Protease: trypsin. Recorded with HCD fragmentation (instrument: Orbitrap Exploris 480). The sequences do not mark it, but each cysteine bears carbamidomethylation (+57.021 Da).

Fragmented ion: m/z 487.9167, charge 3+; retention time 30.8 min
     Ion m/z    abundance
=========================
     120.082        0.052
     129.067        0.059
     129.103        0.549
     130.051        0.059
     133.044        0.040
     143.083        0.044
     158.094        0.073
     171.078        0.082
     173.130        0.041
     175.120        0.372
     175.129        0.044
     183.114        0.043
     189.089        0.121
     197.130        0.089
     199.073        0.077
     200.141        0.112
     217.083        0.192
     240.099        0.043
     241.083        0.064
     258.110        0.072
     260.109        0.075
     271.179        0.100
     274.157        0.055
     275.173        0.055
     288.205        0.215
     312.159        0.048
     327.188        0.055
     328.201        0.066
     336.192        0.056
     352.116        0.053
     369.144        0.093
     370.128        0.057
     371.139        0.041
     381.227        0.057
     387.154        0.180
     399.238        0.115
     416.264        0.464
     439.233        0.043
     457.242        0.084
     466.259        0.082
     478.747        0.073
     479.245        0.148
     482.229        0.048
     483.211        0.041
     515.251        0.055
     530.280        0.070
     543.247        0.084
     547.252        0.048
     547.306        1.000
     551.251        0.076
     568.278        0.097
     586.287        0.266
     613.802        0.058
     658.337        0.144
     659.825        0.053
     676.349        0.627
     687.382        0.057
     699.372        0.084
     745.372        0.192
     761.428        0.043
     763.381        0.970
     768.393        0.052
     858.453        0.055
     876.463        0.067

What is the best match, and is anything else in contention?
AKQEELSEMQIR
Est. probability: 0.98

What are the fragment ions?
175.12 → y1
288.21 → y2
416.26 → y3
547.31 → y4
274.16 → y4²⁺
676.35 → y5
763.38 → y6
876.46 → y7
200.14 → b2
328.20 → b3
457.24 → b4
586.29 → b5
699.37 → b6
158.09 → y1-NH3
271.18 → y2-NH3
399.24 → y3-NH3
530.28 → y4-NH3
658.34 → y5-H2O
745.37 → y6-H2O
858.45 → y7-H2O
183.11 → b2-NH3
439.23 → b4-H2O
568.28 → b5-H2O
768.39 → b7-H2O
189.09 → internal SE-CO
199.07 → internal SE-H2O
217.08 → internal SE
240.10 → internal QE-H2O
258.11 → internal QE
260.11 → internal MQ
369.14 → internal QEE-H2O
387.15 → internal QEE
515.25 → internal KQEE

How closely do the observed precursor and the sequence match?
The theoretical m/z is 487.9171, which gives an error of -0.7 ppm.